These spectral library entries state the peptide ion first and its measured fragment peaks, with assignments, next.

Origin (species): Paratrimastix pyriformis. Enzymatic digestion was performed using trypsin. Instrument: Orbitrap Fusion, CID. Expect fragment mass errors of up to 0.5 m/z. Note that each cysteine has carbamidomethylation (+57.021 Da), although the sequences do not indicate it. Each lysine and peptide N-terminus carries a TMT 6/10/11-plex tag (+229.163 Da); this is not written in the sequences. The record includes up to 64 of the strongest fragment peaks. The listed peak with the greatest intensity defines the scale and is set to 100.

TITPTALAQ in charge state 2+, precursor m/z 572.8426
218.15 18 y2+
230.27 4
331.24 6
376.40 7
406.30 4
407.66 5
414.55 6
444.54 6
450.19 3
450.83 6
454.66 4
464.34 46
489.39 10
491.12 8
498.06 7
499.81 100
503.13 8 y5+
503.82 6
507.16 9
513.60 5
517.50 4
518.57 3
519.47 6
530.18 3
535.64 3
540.80 4
543.23 11
545.40 14 b3+
546.34 3 b3+ M+1
549.62 3
550.93 3
552.94 6
555.22 11
556.92 6
560.73 9
561.61 26
562.49 4
564.12 23 p-H2O++
566.74 3
600.27 8 y6+
602.38 4
613.89 4
628.85 23
629.51 4
633.81 3
635.99 4
656.49 5
660.06 3
696.42 10
697.32 3
705.31 5
731.58 3
743.15 11 b5+
746.14 6
780.68 4
814.39 20 y8+ or b6+
844.50 3
915.54 3
927.58 43 b7+
928.81 3
987.61 8
988.84 3
998.68 90 b8+
1000.12 5
Confidence: 0.99